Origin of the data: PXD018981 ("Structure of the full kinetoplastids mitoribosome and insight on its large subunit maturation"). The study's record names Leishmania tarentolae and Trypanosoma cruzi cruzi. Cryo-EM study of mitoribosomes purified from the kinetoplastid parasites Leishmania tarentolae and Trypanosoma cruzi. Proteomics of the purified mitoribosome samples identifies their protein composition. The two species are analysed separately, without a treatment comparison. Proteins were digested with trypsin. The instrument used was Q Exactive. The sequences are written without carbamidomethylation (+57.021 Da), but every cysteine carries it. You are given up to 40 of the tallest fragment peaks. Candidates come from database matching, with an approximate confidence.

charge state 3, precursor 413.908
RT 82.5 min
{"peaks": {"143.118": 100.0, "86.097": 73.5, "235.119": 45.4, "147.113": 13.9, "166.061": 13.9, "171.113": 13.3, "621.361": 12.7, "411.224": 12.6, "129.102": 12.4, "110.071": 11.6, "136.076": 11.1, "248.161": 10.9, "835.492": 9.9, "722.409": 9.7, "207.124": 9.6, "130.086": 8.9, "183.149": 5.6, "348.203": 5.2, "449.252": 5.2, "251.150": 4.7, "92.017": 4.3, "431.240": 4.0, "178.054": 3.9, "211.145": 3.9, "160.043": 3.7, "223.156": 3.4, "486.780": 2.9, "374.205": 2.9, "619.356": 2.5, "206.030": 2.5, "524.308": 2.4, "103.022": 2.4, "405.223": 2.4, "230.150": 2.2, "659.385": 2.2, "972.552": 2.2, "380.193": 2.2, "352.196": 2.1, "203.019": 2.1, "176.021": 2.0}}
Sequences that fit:
- GLPHITPIYTK: 0.99
Calculated monoisotopic mass: 1238.7023 Da; Matched intensity: 91%; Backbone bonds with an ion: 9 of 10; Organism: Leishmania tarentolae; Measured neutral mass: 1238.702 Da; Residues the ladder does not order: G1-L2
Matched peaks: Imm-L/I (86.097), Imm-H (110.071), y1-H2O (129.102), y1-NH3 (130.086), Imm-Y (136.076), a2 (143.118), y1 (147.113), b2 (171.113), int(LP-CO) (183.149), int(PH-CO) (207.124), int(LP) (211.145), int(HI-CO) (223.156), y2-H2O (230.150), int(PH) (235.119), y2 (248.161), int(HI) (251.150), int(LPH) (348.203), int(HIT) (352.196), int(PIY) (374.205), b4 (405.223), y3 (411.224), int(PHIT) (449.252), y8²⁺ (486.780), y4 (524.308), b6 (619.356), y5 (621.361), int(PHITPI) (659.385), y6 (722.409), y7 (835.492), y8 (972.552)